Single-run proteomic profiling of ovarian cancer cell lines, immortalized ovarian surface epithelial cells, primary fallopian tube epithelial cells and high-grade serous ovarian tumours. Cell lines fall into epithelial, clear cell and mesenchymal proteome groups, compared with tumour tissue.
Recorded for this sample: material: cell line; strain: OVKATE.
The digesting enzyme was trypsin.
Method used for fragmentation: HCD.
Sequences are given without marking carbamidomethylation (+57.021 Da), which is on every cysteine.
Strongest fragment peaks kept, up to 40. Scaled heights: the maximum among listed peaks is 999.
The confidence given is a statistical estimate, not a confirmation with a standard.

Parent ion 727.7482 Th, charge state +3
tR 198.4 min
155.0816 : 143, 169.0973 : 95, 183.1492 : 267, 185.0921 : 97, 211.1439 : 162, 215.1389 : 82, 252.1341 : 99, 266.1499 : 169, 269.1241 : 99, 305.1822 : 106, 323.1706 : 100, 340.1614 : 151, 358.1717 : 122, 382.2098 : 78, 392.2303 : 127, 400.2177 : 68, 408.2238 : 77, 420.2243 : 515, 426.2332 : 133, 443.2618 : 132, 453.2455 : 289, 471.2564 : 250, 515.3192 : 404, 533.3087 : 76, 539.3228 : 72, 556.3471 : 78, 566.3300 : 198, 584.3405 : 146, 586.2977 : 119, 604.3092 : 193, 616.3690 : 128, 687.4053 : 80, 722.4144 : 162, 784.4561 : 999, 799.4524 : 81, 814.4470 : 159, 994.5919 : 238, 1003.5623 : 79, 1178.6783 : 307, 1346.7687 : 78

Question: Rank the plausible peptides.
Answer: AGGTALLPGPPAPSPLPATPLSAK [99%]

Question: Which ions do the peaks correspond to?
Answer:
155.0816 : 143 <internal PG>, 169.0973 : 95 <internal PA>, 183.1492 : 267 <internal LP-CO>, 185.0921 : 97 <internal PS>, 211.1439 : 162 <internal LP>, 215.1389 : 82 <n/a>, 252.1341 : 99 <internal PGP>, 266.1499 : 169 <internal PPA>, 269.1241 : 99 <b4-H2O>, 305.1822 : 106 <y3>, 323.1706 : 100 <internal GPPA>, 340.1614 : 151 <b5-H2O>, 358.1717 : 122 <b5>, 382.2098 : 78 <n/a>, 392.2303 : 127 <n/a>, 400.2177 : 68 <n/a>, 408.2238 : 77 <n/a>, 420.2243 : 515 <internal PGPPA>, 426.2332 : 133 <n/a>, 443.2618 : 132 <a6>, 453.2455 : 289 <b6-H2O>, 471.2564 : 250 <b6>, 515.3192 : 404 <y5>, 533.3087 : 76 <n/a>, 539.3228 : 72 <n/a>, 556.3471 : 78 <a7>, 566.3300 : 198 <b7-H2O>, 584.3405 : 146 <b7>, 586.2977 : 119 <n/a>, 604.3092 : 193 <n/a>, 616.3690 : 128 <y6>, 687.4053 : 80 <y7>, 722.4144 : 162 <y15++>, 784.4561 : 999 <y8>, 799.4524 : 81 <y17++>, 814.4470 : 159 <n/a>, 994.5919 : 238 <y10>, 1003.5623 : 79 <b12>, 1178.6783 : 307 <y12>, 1346.7687 : 78 <y14>

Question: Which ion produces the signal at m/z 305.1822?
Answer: That's y3 at m/z 305.1822, in other words the last 3 residues (SAK), charge 1+.

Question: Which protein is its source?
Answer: Rho guanine nucleotide exchange factor 18 (ARHGEF18, Q6ZSZ5), residues 1327 to 1350.

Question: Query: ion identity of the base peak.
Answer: The peak at m/z 784.4561 is y8: the last 8 residues (PATPLSAK), charge 1+.